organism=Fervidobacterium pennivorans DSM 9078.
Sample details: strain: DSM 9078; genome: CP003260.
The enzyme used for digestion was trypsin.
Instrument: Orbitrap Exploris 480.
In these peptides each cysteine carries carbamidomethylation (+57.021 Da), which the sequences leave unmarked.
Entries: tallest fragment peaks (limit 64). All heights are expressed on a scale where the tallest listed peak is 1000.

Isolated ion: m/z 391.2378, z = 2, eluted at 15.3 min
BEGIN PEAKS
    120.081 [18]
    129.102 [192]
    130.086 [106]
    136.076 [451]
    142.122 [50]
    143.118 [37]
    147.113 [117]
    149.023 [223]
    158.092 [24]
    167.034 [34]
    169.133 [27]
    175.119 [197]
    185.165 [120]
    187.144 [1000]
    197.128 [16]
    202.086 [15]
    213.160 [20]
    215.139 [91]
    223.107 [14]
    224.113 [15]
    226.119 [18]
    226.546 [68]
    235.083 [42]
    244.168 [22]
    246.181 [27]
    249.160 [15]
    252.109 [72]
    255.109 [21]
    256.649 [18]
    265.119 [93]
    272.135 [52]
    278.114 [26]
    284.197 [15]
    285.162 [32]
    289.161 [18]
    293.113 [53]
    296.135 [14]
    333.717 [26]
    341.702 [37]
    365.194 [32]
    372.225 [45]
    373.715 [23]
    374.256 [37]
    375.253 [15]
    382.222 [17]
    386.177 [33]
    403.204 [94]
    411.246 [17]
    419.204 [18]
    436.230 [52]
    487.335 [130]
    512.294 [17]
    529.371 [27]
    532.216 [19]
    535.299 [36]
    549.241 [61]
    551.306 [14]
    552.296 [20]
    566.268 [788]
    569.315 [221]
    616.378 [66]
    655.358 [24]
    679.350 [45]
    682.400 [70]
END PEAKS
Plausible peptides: {"VLGTHVR": 0.99}
Formula: C34H60N12O9; Calculated monoisotopic mass: 780.4606 Da; Precursor error: +0.5 ppm; Intensity explained: 15%; Source protein: Alanine--tRNA ligase (alaS, H9U9P0)
Annotated peaks:
BEGIN PEAKS
    120.081 [18] "n/a"
    129.102 [192] "n/a"
    130.086 [106] "n/a"
    136.076 [451] "n/a"
    142.122 [50] "n/a"
    143.118 [37] "n/a"
    147.113 [117] "n/a"
    149.023 [223] "n/a"
    158.092 [24] "y1-NH3+"
    167.034 [34] "n/a"
    169.133 [27] "n/a"
    175.119 [197] "y1+"
    185.165 [120] "a2+"
    187.144 [1000] "n/a"
    197.128 [16] "n/a"
    202.086 [15] "n/a"
    213.160 [20] "b2+"
    215.139 [91] "n/a"
    223.107 [14] "n/a"
    224.113 [15] "n/a"
    226.119 [18] "n/a"
    226.546 [68] "n/a"
    235.083 [42] "n/a"
    244.168 [22] "n/a"
    246.181 [27] "n/a"
    249.160 [15] "n/a"
    252.109 [72] "n/a"
    255.109 [21] "n/a"
    256.649 [18] "y4++"
    265.119 [93] "n/a"
    272.135 [52] "n/a"
    278.114 [26] "n/a"
    284.197 [15] "n/a"
    285.162 [32] "y5++"
    289.161 [18] "n/a"
    293.113 [53] "n/a"
    296.135 [14] "n/a"
    333.717 [26] "n/a"
    341.702 [37] "y6++"
    365.194 [32] "n/a"
    372.225 [45] "n/a"
    373.715 [23] "n/a"
    374.256 [37] "n/a"
    375.253 [15] "n/a"
    382.222 [17] "n/a"
    386.177 [33] "n/a"
    403.204 [94] "n/a"
    411.246 [17] "y3+"
    419.204 [18] "n/a"
    436.230 [52] "n/a"
    487.335 [130] "n/a"
    512.294 [17] "y4+"
    529.371 [27] "n/a"
    532.216 [19] "n/a"
    535.299 [36] "n/a"
    549.241 [61] "n/a"
    551.306 [14] "y5-H2O+"
    552.296 [20] "n/a"
    566.268 [788] "n/a"
    569.315 [221] "y5+"
    616.378 [66] "n/a"
    655.358 [24] "n/a"
    679.350 [45] "n/a"
    682.400 [70] "y6+"
END PEAKS